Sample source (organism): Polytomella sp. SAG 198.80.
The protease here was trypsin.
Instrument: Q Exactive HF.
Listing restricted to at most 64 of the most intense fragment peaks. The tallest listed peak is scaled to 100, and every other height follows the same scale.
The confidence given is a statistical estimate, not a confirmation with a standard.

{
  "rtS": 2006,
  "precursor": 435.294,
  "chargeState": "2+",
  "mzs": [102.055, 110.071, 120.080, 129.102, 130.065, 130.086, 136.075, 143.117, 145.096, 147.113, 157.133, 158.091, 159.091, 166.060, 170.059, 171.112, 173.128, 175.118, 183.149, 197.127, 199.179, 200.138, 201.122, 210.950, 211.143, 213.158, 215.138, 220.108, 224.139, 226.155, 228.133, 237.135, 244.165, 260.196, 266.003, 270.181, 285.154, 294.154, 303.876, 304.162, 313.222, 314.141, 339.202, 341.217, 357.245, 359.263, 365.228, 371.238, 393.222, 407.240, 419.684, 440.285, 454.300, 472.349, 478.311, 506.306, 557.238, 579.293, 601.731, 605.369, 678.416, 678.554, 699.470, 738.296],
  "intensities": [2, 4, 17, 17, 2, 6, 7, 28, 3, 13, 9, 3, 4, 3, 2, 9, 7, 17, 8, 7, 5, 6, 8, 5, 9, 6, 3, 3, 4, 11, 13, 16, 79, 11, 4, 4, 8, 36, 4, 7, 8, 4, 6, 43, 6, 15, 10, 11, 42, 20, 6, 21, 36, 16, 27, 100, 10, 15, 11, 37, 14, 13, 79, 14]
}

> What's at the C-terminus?
Lysine (K).

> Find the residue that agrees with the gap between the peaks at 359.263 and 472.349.
The residue mass of leucine or isoleucine (L/I) is 113.084, which matches the gap of 113.086.

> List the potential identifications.
AVNLLVLK (very strong, 99%)

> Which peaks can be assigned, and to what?
129.102 = y1-18, 130.086 = y1-17, 143.117 = a2, 147.113 = y1, 171.112 = b2, 260.196 = y2, 285.154 = b3, 359.263 = y3, 472.349 = y4, 699.470 = y6
Looks chimeric with: VHGVLVQLPLPK [z=3] - 237.135 = b2, 244.165 = y2, 294.154 = b3, 357.245 = y3, 393.222 = b4, 454.300 = y4, 506.306 = b5